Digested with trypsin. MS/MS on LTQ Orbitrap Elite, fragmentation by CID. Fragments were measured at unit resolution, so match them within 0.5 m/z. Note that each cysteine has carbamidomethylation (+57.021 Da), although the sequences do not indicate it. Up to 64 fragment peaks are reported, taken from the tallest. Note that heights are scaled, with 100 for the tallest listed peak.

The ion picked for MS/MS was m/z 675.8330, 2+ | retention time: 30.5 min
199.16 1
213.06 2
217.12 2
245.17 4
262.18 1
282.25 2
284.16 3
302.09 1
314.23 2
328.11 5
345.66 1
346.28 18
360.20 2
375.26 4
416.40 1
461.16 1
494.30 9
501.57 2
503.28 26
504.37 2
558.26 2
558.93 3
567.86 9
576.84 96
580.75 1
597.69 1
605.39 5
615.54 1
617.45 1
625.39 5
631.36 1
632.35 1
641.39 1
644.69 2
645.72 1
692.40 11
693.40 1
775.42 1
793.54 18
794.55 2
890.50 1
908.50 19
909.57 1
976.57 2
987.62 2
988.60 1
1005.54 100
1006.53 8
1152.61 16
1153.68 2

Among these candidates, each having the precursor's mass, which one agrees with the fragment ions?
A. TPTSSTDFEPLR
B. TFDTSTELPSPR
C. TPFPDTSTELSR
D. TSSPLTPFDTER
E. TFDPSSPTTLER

Best fit: C

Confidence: near certain, 99%
Fragment assignments: {"245.17": "y2-NH3", "262.18": "y2", "328.11": "b3-H2O", "346.28": "b3", "375.26": "y3", "494.30": "y9-H2O(2+)", "503.28": "y9(2+)", "504.37": "y4", "567.86": "y10-H2O(2+)", "576.84": "y10(2+)", "605.39": "y5", "625.39": "y11(2+)", "692.40": "y6", "693.40": "y6 13C", "793.54": "y7", "794.55": "y7 13C", "908.50": "y8", "909.57": "y8 13C", "976.57": "b9", "987.62": "y9-H2O", "1005.54": "y9", "1006.53": "y9 13C", "1152.61": "y10", "1153.68": "y10 13C"}